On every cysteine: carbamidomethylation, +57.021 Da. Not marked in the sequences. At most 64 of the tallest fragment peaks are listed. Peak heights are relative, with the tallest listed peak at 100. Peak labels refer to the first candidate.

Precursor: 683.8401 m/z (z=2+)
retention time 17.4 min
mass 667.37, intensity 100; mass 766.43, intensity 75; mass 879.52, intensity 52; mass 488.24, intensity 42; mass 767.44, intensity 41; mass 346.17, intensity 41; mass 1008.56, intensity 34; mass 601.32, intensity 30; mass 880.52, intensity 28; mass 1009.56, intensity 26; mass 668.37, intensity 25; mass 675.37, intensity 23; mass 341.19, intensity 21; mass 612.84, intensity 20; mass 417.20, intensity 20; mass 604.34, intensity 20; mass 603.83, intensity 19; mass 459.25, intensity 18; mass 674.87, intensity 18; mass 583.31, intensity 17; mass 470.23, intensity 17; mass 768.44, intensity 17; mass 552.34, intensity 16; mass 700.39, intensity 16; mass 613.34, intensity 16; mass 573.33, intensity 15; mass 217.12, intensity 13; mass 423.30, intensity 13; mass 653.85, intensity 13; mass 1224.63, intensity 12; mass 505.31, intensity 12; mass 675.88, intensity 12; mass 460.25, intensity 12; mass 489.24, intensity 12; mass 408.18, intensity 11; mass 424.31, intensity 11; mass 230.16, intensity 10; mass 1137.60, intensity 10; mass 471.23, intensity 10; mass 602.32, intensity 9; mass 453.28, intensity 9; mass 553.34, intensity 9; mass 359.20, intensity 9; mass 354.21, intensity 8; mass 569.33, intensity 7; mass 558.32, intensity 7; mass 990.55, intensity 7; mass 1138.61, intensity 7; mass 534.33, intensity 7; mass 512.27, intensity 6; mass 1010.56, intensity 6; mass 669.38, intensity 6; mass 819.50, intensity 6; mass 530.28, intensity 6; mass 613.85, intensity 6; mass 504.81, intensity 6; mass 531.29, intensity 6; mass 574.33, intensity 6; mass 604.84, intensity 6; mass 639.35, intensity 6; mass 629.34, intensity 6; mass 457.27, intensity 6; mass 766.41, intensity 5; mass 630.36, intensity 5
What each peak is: y3 +YLK = 423.30, y4 +E = 552.34, y5 +D = 667.37, y6 +V = 766.43, y7 +L = 879.52, y8 +E = 1008.56, y8++ = 504.81, y9 +E = 1137.60, y9++ = 569.33, y10 +S = 1224.63, y10++ = 612.84, b3 +AAS = 230.16, b4 +E = 359.20, b5 +E = 488.24, b6 +L = 601.32, b7 +V = 700.39, y4-H2O = 534.33, y8-H2O = 990.55, y10-H2O++ = 603.83, y11-H2O++ = 639.35, b4-H2O = 341.19, b5-H2O = 470.23, b6-H2O = 583.31, a6 = 573.33, p-H2O++ = 674.87, b5 isotope = 489.24, b6 isotope = 602.32, y5 isotope = 668.37, y6 isotope = 767.44, y7 isotope = 880.52, y8 isotope = 1009.56, y9 isotope = 1138.61
Sequence: AASEELVDEYLK (confidence 0.99)
Modified residues: none | Molecular formula: C60H95N13O23 | Precursor error: -0.5 ppm | Cleavages seen: 8 of 11 | Taxon: Saccharomyces cerevisiae | Peptide ends: one end was not made by the enzyme

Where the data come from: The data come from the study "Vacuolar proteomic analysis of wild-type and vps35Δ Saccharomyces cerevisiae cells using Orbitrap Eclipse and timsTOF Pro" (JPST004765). The material is from Saccharomyces cerevisiae. Sample conditions: strain: BY4741; material: isolated vacuoles; genotype: vps35 deletion; time: stationary phase. Protease used: trypsin. Fragment m/z values are accurate only to about 0.5.